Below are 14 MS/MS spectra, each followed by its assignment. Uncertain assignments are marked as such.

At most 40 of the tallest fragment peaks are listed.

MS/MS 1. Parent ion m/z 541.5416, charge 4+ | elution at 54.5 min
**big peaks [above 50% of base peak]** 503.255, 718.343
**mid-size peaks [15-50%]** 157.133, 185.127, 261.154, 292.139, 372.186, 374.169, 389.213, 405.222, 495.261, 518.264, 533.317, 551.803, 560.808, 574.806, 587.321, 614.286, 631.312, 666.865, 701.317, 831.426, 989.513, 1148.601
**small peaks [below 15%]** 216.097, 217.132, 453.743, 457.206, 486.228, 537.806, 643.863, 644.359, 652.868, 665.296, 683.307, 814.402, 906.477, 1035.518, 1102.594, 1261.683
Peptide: ALPGHLKPFET(fo)LLSQNQGGK
Probability correct: 20%
Other candidates: (fo)-ALPGHLKPFETLLSQNQGGK, probability 15%; ALPGHLK(fo)PFETLLSQNQGGK, probability 5%
The fragments leave the site open.
Neutral mass: 2162.137 Da
Peaks accounted for for the first candidate:
ion	m/z
y7	718.343
y5	503.255
y6-17	614.286
a2	157.133
y3	261.154
y7-17	701.317
int(LPGH)	405.222
y6	631.312
y4-17	372.186
y8	831.426
int(PGH)	292.139
b2	185.127
int(PFE)	374.169
b12^2+	666.865
y4	389.213
int(PGHLK)	533.317
y5-17	486.228
y8-17	814.402
int(SQ)	216.097

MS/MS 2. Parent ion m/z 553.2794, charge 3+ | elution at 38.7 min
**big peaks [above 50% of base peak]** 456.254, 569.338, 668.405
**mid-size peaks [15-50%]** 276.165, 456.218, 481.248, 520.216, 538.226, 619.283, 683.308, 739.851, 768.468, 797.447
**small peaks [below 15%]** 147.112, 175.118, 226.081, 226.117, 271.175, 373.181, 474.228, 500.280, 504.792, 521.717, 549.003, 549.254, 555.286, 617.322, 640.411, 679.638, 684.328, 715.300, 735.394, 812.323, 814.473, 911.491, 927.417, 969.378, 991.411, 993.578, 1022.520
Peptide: IRADIVENQVM(ox)D(-h2o)TR
Probability correct: 85%
Calculated mass: 1656.8254 Da; Backbone bonds with an ion: 10 of 13; Source protein: Glutathione S-transferase Mu 1 (Gstm1, P10649); Protein's organism: Mus musculus; Neutral mass: 1656.816 Da; Order not fixed by the main ion series: I1-D4
Peaks accounted for:
ion	m/z
b5	569.338
b6	668.405
b4	456.254
y4	520.216
b7	797.447
y2	276.165
y5	619.283
y4-64	456.218
y5-64	555.286
y1	175.118
b8	911.491
a6	640.411
b9-17	1022.520
y3	373.181

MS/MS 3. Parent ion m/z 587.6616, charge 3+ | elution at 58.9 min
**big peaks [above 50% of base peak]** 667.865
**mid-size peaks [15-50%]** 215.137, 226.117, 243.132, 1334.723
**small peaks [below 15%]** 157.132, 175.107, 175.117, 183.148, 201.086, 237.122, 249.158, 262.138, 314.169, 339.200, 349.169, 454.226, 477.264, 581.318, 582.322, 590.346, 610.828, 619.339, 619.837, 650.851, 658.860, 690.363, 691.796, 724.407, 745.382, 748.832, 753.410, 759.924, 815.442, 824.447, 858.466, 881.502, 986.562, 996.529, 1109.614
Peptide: IEAIPQIDKYLKSS(fo)K
Probability correct: 75%
Other candidates: IEAIPQIDKYLKSSK(fo), probability 5%; IEAIPQIDKYLKS(fo)SK, probability 5%
The fragments leave the site open.
Source protein: Glutathione S-transferase class-mu 26 kDa isozyme (P08515); Protein's organism: Schistosoma japonicum; Neutral mass: 1759.963 Da
Peaks accounted for for the first candidate:
ion	m/z
y11^2+	667.865
a2	215.137
b2	243.132
int(PQ)	226.117
y11	1334.723
b3	314.169
y8	996.529
y9	1109.614
y4	477.264
y3	349.169
y2	262.138
y7	881.502
y14^2+	824.447
int(EA)	201.086
y6	753.410
int(PQID)	454.226
y13^2+	759.924
y5	590.346
y11-18^2+	658.860
y12^2+	724.407
int(IPQ)	339.200
int(PQIDK)	582.322
int(PQIDKY)	745.382
y14-18^2+	815.442
y10-17^2+	610.828
y10^2+ isotope	619.837
y10^2+	619.339

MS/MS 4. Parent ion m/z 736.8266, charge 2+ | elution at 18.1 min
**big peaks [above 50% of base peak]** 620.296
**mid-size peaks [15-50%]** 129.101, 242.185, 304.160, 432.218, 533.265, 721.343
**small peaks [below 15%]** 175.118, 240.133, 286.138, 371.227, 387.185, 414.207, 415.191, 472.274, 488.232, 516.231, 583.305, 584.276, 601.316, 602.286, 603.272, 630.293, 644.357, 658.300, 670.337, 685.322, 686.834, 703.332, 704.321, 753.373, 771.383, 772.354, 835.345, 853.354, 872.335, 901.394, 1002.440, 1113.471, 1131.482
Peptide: IKETEC(triox)TSTQER
Probability correct: 85%
Calculated mass: 1471.6461 Da; Backbone bonds with an ion: 10 of 11; Source protein: Neutrophilic granule protein (Ngp, O08692); Protein's organism: Mus musculus; Neutral mass: 1471.639 Da; Order not fixed by the main ion series: I1-K2
Peaks accounted for:
ion	m/z
y5	620.296
y6	721.343
y3	432.218
y4	533.265
y2	304.160
b2	242.185
b5	601.316
y1	175.118
b3	371.227
y7	872.335
y5-18	602.286
b4	472.274
int(KETE)	488.232
b5-18	583.305
y5-17	603.272
y6-18	703.332
b7-18	835.345
y3-17	415.191
y3-18	414.207
y6-17	704.321
b7	853.354

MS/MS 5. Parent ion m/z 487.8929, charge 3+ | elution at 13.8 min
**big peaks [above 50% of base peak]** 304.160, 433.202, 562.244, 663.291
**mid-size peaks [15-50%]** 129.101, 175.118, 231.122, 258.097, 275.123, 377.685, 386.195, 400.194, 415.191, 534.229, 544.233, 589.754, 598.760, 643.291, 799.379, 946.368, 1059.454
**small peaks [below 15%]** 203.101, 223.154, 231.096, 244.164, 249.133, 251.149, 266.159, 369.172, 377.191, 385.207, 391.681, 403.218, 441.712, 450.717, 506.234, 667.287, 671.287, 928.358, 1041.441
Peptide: KHHLD(-h2o)GETEEER
Probability correct: 55%
Other candidates: KHHLDGE(-h2o)TEEER, probability 30%
The fragments leave the site open.
Source protein: Glutathione S-transferase Mu 1 (Gstm1, P10649); Protein's organism: Mus musculus; Neutral mass: 1460.657 Da
Peaks accounted for for the first candidate:
ion	m/z
y4	562.244
y3	433.202
y5	663.291
y2	304.160
y1	175.118
y4-18	544.233
y8	946.368
b3-17	386.195
b7	799.379
y9	1059.454
int(HH)	275.123
b7^2+	400.194
y3-18	415.191
y10-18^2+	589.754
y10^2+	598.760
b9-18^2+	506.234
y8-18	928.358
b8-18^2+	441.712
int(HL)	251.149
int(ET)	231.096
b2-17	249.133
b7-17^2+	391.681
y11^2+	667.287
int(HL-28)	223.154
b3-18	385.207
int(ET-28)	203.101
b2	266.159
b3	403.218
y9-18	1041.441
b8^2+	450.717

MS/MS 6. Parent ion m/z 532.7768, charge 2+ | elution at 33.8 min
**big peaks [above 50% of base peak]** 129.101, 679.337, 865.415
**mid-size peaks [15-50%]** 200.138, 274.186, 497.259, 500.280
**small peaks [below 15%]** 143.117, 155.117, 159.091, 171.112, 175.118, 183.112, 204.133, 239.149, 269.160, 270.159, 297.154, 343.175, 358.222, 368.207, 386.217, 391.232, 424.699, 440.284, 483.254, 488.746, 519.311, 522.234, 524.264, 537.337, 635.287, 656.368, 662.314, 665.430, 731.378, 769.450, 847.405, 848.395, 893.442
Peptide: unidentified
Neutral mass: 1063.539 Da

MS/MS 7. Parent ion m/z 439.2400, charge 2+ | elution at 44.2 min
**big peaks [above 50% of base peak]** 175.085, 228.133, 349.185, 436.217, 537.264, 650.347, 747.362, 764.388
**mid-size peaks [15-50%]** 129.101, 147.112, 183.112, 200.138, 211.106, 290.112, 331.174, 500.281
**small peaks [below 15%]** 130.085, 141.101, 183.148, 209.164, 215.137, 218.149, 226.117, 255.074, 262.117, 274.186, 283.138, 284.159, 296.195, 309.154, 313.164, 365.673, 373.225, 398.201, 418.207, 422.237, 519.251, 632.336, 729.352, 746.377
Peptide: LNLTSW(ox)K
Probability correct: 90%
Calculated mass: 876.4705 Da; Backbone bonds with an ion: 6 of 6; Source protein: Myeloperoxidase (Mpo, P11247); Protein's organism: Mus musculus; Neutral mass: 876.465 Da; Order not fixed by the main ion series: none
Peaks accounted for:
ion	m/z
y3	436.217
y6	764.388
b2	228.133
y5	650.347
y4	537.264
y6-17	747.362
y2	349.185
b2-17	211.106
a2	200.138
y2-18	331.174
int(SW(ox))	290.112
y1	147.112
y1-18	129.101
y1-17	130.085
int(SW(ox)-28)	262.117
y5-18	632.336
y6-18	746.377
int(LT)	215.137
y3-18	418.207
y4-18	519.251

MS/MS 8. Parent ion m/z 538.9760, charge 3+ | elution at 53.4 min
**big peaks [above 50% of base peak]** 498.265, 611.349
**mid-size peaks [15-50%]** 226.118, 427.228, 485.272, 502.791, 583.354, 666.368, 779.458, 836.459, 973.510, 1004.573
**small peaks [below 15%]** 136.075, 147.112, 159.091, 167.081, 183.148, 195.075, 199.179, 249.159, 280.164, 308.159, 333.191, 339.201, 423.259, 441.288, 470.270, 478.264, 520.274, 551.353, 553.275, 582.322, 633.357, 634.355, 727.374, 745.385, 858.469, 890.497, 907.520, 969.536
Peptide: (fo)-RIEAIPQIDKYLK
Probability correct: 85%
Calculated mass: 1613.9141 Da; Backbone bonds with an ion: 8 of 12; Source protein: Glutathione S-transferase class-mu 26 kDa isozyme (P08515); Protein's organism: Schistosoma japonicum; Neutral mass: 1613.906 Da; Order not fixed by the main ion series: R1-E3, I8-D9, Y11-L12
Peaks accounted for:
ion	m/z
b4	498.265
b5	611.349
a5	583.354
y8^2+	502.791
y6	779.458
y8	1004.573
b3	427.228
int(PQ)	226.118
b7	836.459
int(QIDK)	485.272
a4	470.270
y7-17	890.497
imm(Y)	136.075
y7	907.520
y1	147.112
y4	551.353
int(PQIDKY)	745.385
y3	423.259
int(IDKY)	520.274
int(PQIDK)	582.322
int(IPQ)	339.201

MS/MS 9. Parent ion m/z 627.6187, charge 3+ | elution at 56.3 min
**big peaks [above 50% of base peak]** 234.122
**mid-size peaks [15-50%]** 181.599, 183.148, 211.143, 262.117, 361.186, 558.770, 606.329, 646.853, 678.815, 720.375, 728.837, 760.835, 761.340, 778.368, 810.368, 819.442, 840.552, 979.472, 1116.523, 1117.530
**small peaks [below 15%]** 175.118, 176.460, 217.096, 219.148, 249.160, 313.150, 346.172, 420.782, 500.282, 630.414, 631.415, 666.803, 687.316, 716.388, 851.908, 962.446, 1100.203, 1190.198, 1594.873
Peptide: NFVM(ox)S(fo)AAHC(cam)VNGLNFR
Probability correct: 85%
Calculated mass: 1879.8458 Da; Backbone bonds with an ion: 9 of 15; Source protein: Neutrophil elastase (Elane, Q3UP87); Protein's organism: Mus musculus; Neutral mass: 1879.834 Da; Order not fixed by the main ion series: N1-F2, S5-A7, G12-F15
Peaks accounted for:
ion	m/z
a2	234.122
y8	979.472
y13-64^2+	728.837
y7	819.442
y14^2+	810.368
y6	720.375
y13^2+ isotope	761.340
y14-64^2+	778.368
y13^2+	760.835
y9^2+	558.770
y5	606.329
b2	262.117
y9 isotope	1117.530
y9	1116.523
b3	361.186
y12^2+	687.316
y1	175.118
y8-17	962.446

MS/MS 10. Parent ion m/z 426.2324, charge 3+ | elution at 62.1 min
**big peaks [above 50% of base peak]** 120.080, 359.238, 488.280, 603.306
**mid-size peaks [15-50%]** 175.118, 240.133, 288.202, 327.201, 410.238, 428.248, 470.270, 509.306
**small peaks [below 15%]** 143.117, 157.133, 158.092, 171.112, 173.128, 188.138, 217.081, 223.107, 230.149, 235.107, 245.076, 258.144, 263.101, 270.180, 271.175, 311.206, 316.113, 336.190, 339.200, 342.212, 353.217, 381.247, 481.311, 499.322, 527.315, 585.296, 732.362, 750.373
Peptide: GLK(fo)TVFDEAIR
Probability correct: 45%
Other candidates: (fo)-GLKTVFDEAIR, probability 40%
The fragments leave the site open.
Neutral mass: 1275.675 Da
Peaks accounted for for the first candidate:
ion	m/z
imm(F)	120.080
y5	603.306
y4	488.280
y3	359.238
b4-18	410.238
y1	175.118
int(K(fo)T-18)	240.133
b3	327.201
y2	288.202
y4-18	470.270
b5-18	509.306
b4	428.248
y6	750.373
int(DE)	245.076
int(DEA)	316.113
int(K(fo)T)	258.144
a2	143.117
y2-17	271.175
y5-18	585.296
int(FD)	263.101
int(DE-28)	217.081
b2	171.112
int(FD-28)	235.107
y3-17	342.212
int(K(fo)T-28)	230.149
y1-17	158.092
b5	527.315
a5	499.322
int(LK(fo))	270.180
y6-18	732.362

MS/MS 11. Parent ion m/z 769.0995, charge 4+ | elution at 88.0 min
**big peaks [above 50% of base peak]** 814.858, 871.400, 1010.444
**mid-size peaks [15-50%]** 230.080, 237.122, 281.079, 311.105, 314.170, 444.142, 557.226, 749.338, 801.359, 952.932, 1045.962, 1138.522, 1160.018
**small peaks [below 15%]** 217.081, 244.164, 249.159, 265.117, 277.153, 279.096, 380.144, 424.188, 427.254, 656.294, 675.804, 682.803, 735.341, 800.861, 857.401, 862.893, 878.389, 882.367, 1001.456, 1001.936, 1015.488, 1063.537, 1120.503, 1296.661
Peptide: TYLNGDHVTHPDFMLYDALDVVLYM(ox)D
Probability correct: 99%
Calculated mass: 3072.3885 Da; Backbone bonds with an ion: 16 of 25; Source protein: Glutathione S-transferase class-mu 26 kDa isozyme (P08515); Protein's organism: Schistosoma japonicum; Neutral mass: 3072.369 Da; Order not fixed by the main ion series: T1-Y2, L3-T9, P11-D12, M25-D26
Peaks accounted for:
ion	m/z
b17^2+	1010.444
b14^2+	814.858
b15^2+	871.400
b13^2+	749.338
b18^2+	1045.962
y3	444.142
y2	281.079
b20^2+	1160.018
b10	1138.522
a2	237.122
int(YM(ox))	311.105
b16^2+	952.932
int(DVV)	314.170
y4	557.226
b2	265.117
int(LDVV)	427.254
b12^2+	675.804
b19^3+	735.341
y5	656.294
int(YD)	279.096
y2-64	217.081
y3-64	380.144
int(YL-28)	249.159
b9	1001.456
b17-17^2+	1001.936
b15-17^2+	862.893
b10-18	1120.503
int(YL)	277.153
int(LYM(ox))	424.188

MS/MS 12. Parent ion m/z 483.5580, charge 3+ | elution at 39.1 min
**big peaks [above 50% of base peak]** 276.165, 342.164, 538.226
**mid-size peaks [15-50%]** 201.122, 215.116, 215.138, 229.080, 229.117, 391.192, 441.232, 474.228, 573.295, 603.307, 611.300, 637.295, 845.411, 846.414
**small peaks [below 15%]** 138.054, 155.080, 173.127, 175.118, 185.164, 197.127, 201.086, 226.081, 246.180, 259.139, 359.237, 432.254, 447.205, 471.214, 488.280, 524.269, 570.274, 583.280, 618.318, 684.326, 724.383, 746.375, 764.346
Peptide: (ac)-ADIVENQVM(ox)DTR
Probability correct: 90%
Calculated mass: 1447.6613 Da; Backbone bonds with an ion: 9 of 11; Source protein: Glutathione S-transferase Mu 1 (Gstm1, P10649); Protein's organism: Mus musculus; Neutral mass: 1447.652 Da; Order not fixed by the main ion series: A1-D2, N6-Q7
Peaks accounted for:
ion	m/z
y2	276.165
b3	342.164
y4	538.226
b2	229.080
y4-64	474.228
y5-64	573.295
b4	441.232
int(DI-28)	201.122
y5	637.295
int(DI)	229.117
y3	391.192
y1	175.118
b5	570.274
a2	201.086
y2-17	259.139
int(VENQ)	471.214

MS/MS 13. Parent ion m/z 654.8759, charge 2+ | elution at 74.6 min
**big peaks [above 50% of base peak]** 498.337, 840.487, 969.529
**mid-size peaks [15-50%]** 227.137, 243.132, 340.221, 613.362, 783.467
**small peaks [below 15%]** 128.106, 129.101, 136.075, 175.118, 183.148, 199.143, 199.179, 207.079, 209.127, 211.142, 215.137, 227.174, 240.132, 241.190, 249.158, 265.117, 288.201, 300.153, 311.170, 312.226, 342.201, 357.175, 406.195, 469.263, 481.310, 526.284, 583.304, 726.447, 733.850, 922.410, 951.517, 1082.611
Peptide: (fo)-VVLEGGIDPILR
Probability correct: 85%
Calculated mass: 1307.7449 Da; Backbone bonds with an ion: 9 of 11; Source protein: Myeloperoxidase (Mpo, P11247); Protein's organism: Mus musculus; Neutral mass: 1307.737 Da; Order not fixed by the main ion series: V1-V2, P9-I10
Peaks accounted for:
ion	m/z
y4	498.337
y8	840.487
y9	969.529
b2	227.137
b3	340.221
int(LE)	243.132
y5	613.362
y7	783.467
y1	175.118
int(LE-28)	215.137
y10	1082.611
int(IL-28)	199.179
b4	469.263
y6	726.447
y9-18	951.517
a3	312.226
b5	526.284
y2	288.201
int(LEG)	300.153
y4-17	481.310
b6	583.304
a2	199.143
int(PI-28)	183.148
int(LEGG)	357.175
int(IL)	227.174
int(PI)	211.142
b2-18	209.127
int(VLE)	342.201

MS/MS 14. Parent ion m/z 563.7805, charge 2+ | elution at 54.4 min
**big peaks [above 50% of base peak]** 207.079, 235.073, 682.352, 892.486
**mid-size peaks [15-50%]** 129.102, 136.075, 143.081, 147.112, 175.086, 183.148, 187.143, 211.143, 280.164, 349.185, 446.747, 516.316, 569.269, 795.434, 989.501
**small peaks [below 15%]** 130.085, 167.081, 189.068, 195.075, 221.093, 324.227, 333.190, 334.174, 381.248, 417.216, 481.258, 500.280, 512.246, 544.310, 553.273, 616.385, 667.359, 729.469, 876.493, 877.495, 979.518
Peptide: M(ox)SPILGYW(ox)K
Probability correct: 75%
Neutral mass: 1125.546 Da
Peaks accounted for:
ion	m/z
y7	892.486
y5	682.352
a2	207.079
b2	235.073
int(PI-28)	183.148
y4	569.269
imm(Y)	136.075
int(PI)	211.143
y7^2+	446.747
y6	795.434
y1	147.112
y2	349.185
y1-18	129.102
y8-18^2+	481.258
y1-17	130.085
y8	979.518
y3	512.246
int(PIL)	324.227
int(PILGY)	544.310
int(PILG)	381.248
int(LGY)	334.174
int(GY)	221.093

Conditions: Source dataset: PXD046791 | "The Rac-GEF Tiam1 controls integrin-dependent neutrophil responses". The sample comes from Mus musculus. Recorded for this sample: material: neutrophils; treatment: fMLP; bait GST-Rac1-G15A; extract: GST-Rac1-G15A pull-down, high-pH reversed-phase fractions. Digestion enzyme: trypsin. Acquired on Orbitrap Fusion Lumos with HCD.